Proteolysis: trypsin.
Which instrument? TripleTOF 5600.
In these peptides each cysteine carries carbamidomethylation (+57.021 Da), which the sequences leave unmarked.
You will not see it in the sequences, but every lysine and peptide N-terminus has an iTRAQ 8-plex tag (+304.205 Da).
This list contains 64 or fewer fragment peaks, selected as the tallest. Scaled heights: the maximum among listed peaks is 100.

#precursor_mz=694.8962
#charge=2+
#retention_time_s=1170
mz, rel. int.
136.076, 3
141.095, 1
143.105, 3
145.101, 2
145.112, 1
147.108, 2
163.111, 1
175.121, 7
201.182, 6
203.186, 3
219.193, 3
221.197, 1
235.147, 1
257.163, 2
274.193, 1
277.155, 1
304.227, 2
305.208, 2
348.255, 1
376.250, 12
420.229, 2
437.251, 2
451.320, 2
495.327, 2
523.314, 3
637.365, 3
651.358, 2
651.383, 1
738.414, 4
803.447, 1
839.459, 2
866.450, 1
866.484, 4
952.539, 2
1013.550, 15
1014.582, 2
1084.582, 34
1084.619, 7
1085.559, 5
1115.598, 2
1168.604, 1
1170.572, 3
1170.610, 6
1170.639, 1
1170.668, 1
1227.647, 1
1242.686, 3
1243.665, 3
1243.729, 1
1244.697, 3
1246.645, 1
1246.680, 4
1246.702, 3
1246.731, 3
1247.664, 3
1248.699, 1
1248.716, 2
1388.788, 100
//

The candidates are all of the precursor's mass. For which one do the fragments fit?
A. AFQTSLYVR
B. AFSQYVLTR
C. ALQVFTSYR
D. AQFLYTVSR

A.

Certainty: confident, 99%
What each peak is: 136.08 is immonium Y, 175.12 is y1, 257.16 is y2-NH3, 274.19 is y2, 348.26 is a1, 376.25 is b1, 420.23 is y3-NH3, 437.25 is y3, 495.33 is a2, 523.31 is b2, 637.37 is y5, 651.38 is b3, 738.41 is y6, 839.46 is b5, 866.48 is y7, 952.54 is b6, 1013.55 is y8, 1115.60 is b7, 1388.79 is prec